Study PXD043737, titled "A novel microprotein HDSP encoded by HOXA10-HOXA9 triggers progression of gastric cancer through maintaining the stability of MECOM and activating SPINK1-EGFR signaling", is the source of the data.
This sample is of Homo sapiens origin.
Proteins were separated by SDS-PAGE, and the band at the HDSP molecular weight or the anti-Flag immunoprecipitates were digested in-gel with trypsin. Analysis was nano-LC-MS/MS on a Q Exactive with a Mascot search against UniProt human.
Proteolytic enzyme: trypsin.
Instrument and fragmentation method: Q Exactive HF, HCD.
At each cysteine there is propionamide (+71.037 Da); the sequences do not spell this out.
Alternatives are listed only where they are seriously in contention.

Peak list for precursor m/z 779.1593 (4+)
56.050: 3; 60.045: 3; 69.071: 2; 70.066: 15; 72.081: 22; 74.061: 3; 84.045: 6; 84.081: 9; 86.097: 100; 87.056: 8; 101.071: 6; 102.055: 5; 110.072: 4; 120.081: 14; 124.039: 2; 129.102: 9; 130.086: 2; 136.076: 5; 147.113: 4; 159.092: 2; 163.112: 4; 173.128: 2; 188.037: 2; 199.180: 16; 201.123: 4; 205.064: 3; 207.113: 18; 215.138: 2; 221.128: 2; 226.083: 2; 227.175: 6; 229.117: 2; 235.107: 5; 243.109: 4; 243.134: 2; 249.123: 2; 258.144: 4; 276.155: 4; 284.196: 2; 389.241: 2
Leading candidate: LLGM[+15.9949]GDIEGLIDKVNELKLDDNEALIEK (confidence 60%)
Observed mass: 3112.608 Da
Peaks accounted for:
| m/z | ion |
|---|---|
| 72.081 | immonium V |
| 74.061 | y1 2+ |
| 84.045 | immonium E-H2O |
| 84.081 | immonium K-NH3 |
| 86.097 | immonium L/I |
| 87.056 | immonium N |
| 102.055 | immonium E |
| 129.102 | y1-H2O |
| 130.086 | y1-NH3 |
| 147.113 | y1 |
| 199.180 | a2 |
| 201.123 | internal DI-CO |
| 205.064 | internal GM[+15.9949] |
| 215.138 | internal IE-CO |
| 227.175 | b2 |
| 229.117 | internal DI |
| 243.134 | internal IE |
| 258.144 | y2-H2O |
| 276.155 | y2 |
| 284.196 | b3 |
| 389.241 | y3 |